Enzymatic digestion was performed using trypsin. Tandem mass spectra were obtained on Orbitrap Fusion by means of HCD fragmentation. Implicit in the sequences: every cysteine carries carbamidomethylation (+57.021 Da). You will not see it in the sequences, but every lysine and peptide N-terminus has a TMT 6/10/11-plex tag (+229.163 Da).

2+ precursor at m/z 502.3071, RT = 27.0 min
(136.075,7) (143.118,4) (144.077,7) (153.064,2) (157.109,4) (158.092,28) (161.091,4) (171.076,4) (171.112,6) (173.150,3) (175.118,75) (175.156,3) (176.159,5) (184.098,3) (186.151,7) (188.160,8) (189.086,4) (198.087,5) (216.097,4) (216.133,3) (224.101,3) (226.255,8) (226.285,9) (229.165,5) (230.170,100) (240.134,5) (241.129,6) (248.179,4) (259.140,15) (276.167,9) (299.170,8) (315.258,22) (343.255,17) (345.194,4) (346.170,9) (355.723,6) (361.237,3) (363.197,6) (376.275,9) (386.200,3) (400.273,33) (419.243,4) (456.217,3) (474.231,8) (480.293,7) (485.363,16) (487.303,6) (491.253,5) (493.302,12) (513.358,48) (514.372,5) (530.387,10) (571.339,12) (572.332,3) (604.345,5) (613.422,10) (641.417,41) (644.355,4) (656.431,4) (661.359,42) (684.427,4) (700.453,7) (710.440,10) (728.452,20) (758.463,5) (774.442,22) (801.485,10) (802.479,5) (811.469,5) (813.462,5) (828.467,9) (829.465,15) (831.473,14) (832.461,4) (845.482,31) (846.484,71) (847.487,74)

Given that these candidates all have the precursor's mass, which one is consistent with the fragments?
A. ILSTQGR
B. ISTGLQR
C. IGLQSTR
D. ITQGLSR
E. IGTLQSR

IGLQSTR, choice C.

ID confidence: 0.99
Interpreted peaks:
175.118 y1
276.167 y2
363.197 y3
491.253 y4
604.345 y5
661.359 y6
343.255 b1
400.273 b2
513.358 b3
641.417 b4
728.452 b5
157.109 y1-18
158.092 y1-17
259.140 y2-17
345.194 y3-18
346.170 y3-17
474.231 y4-17
710.440 b5-18
315.258 a1
485.363 a3
613.422 a4
700.453 a5
493.302 prec-18(2+)
143.118 internal-GL-28
161.091 internal-ST-28
171.076 internal-ST-18
171.112 internal-GL
189.086 internal-ST
198.087 internal-QS-18
216.097 internal-QS
299.170 internal-GLQ
386.200 internal-GLQS
230.170 cleaved tag